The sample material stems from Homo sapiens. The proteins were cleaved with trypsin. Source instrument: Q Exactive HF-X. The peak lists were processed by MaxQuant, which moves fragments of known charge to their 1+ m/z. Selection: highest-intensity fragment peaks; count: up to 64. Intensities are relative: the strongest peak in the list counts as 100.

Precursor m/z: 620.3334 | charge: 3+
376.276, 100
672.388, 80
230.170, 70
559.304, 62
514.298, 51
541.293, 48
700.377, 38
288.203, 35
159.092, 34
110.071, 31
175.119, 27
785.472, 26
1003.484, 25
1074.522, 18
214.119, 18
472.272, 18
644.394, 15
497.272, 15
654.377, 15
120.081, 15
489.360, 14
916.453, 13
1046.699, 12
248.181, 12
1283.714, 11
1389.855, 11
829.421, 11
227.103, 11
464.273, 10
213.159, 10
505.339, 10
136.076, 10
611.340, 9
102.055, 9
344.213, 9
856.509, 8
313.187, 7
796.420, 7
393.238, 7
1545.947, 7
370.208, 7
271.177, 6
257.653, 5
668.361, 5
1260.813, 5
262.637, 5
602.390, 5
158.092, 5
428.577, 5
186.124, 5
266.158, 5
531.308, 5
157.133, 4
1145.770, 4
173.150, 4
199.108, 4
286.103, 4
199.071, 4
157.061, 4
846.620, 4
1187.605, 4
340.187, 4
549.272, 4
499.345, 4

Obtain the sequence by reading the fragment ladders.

A neutral mass of 1857.978 Da follows from the precursor at m/z 620.3334 with charge 3+.

y series, read from the C-terminus, beginning at water plus a proton (19.018):
y1 175.119: +156.101 = R
y2 288.203: +113.084 = L/I
y4 514.298: +226.095 = perhaps E + P (order unknown)
y5 700.377: +186.079 = W
y6 829.421: +129.044 = E
y7 916.453: +87.032 = S
y8 1003.484: +87.031 = S
y9 1074.522: +71.038 = A
y10 1187.605: +113.083 = L/I
From the final y ion to the whole peptide (MH+): 671.38 = unidentified residues

We read the b series from the N-terminus, starting from a proton (1.007):
b1 344.213: +343.206 = N with the terminal +229.16
b2 472.272: +128.059 = Q
b3 559.304: +87.032 = S
b4 672.388: +113.084 = L/I
b5 785.472: +113.084 = L/I
b6 856.509: +71.037 = A

Combined: [+229.1629]-NQSLLASSEW[gap 226.095]LR. These steps give only the mass of each gap. L stands for leucine or isoleucine, which have the same mass.

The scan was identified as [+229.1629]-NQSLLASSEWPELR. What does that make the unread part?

PE weighs 226.095, for the gap of 226.095.
The whole peptide comes to 1857.979 Da, against 1857.978 measured.

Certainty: firm, 99%
Annotated peaks:
175.119,y1
288.203,y2
514.298,y4
257.653,y4^2
700.377,y5
829.421,y6
916.453,y7
1003.484,y8
1074.522,y9
1187.605,y10
344.213,b1
472.272,b2
559.304,b3
672.388,b4
785.472,b5
856.509,b6
158.092,y1-NH3
271.177,y2-NH3
497.272,y4-NH3
541.293,b3-H2O
654.377,b4-H2O
531.308,a3
644.394,a4
199.108,internal PE-CO
227.103,internal PE
340.187,internal PEL
102.055,immonium E
159.092,immonium W
230.170,whole tag